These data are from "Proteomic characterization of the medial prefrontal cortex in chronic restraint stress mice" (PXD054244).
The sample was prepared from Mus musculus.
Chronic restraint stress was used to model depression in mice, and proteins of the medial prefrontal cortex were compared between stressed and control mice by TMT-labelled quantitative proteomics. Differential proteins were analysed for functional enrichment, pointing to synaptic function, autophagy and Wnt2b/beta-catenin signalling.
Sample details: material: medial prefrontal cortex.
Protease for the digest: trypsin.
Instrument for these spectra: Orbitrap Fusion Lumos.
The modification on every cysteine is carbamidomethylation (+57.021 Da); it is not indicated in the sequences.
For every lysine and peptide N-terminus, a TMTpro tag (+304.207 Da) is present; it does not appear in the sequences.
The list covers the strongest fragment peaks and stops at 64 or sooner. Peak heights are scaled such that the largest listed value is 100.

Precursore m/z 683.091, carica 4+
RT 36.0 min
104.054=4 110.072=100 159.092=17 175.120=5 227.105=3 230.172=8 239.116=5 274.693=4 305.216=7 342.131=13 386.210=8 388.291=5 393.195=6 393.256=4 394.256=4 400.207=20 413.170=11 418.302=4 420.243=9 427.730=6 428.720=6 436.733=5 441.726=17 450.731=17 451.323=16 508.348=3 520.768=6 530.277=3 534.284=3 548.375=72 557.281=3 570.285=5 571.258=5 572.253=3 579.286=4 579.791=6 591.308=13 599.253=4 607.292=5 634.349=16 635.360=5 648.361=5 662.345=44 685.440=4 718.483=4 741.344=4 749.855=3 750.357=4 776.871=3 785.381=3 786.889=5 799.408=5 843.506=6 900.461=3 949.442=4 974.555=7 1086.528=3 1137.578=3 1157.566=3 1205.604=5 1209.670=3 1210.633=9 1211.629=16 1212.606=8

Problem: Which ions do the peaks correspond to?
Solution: 451.323: y1 +K, 548.375: y2 +P, 274.693: y2++, 685.440: y3 +H, 843.506: y5 +GT, 974.555: y6 +M, 786.889: y11++, 420.243: b1 +D, 534.284: b3 +GG, 591.308: b4 +G, 662.345: b5 +A, 799.408: b6 +H, 400.207: b6++, 900.461: b7 +T, 450.731: b7++, 1086.528: b8 +W, 1157.566: b9 +A, 579.286: b9++, 749.855: b12++ +PED, 785.381: b13++ +A, 441.726: b7-H2O++, 570.285: b9-H2O++, 634.349: a5, 227.105: PE internal, 239.116: HT internal, 342.131: PED internal, 413.170: APED internal, 599.253: PEDAW internal, 104.054: immonium M, 110.072: immonium H, 159.092: immonium W, 305.216: cleaved tag, 750.357: b12++ isotope

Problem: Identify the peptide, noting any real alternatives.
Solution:
1. DGGGAHTWAPEDAWMGTHPK 99%

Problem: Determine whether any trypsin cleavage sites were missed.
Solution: None were missed.

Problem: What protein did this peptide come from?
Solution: tRNA-splicing endonuclease subunit Sen15 (Tsen15, Q8R3W5), residues 23 to 42.

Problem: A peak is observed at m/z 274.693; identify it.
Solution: At m/z 274.693: y2++, corresponding to the last 2 residues (PK), charge 2+.

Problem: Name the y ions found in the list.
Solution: y1, y2, y3, y5, y6 and y11.